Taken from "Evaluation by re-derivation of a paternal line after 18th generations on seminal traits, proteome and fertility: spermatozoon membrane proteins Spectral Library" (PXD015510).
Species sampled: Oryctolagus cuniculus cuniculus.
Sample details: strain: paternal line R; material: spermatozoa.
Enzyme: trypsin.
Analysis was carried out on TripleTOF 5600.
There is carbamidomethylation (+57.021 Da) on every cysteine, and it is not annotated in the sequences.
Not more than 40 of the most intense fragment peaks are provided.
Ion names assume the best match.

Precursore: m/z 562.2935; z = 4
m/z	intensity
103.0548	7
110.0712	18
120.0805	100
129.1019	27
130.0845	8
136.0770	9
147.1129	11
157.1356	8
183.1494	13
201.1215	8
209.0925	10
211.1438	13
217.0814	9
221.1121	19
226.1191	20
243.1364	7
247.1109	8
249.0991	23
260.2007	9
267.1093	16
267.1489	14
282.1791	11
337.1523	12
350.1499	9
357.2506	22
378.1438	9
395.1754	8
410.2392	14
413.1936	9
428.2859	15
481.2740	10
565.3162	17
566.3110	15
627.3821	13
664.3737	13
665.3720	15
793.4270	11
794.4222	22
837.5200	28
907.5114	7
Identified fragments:
- 147.1129: y1
- 260.2007: y2
- 357.2506: y3
- 428.2859: y4
- 627.3821: y6
- 837.5200: y8
- 129.1019: y1-H2O
- 130.0845: y1-NH3
- 267.1489: a2
- 282.1791: internal PLA
- 410.2392: internal PLAQ
- 413.1936: internal FQH
- 481.2740: internal PLAQA
- 110.0712: imm H
- 120.0805: imm F
Call: FFQHETTFENKPLAQAPLK, highly likely
PTMs: none
Bond coverage: 6 of 18
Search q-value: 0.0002
Observed mass: 2245.145 Da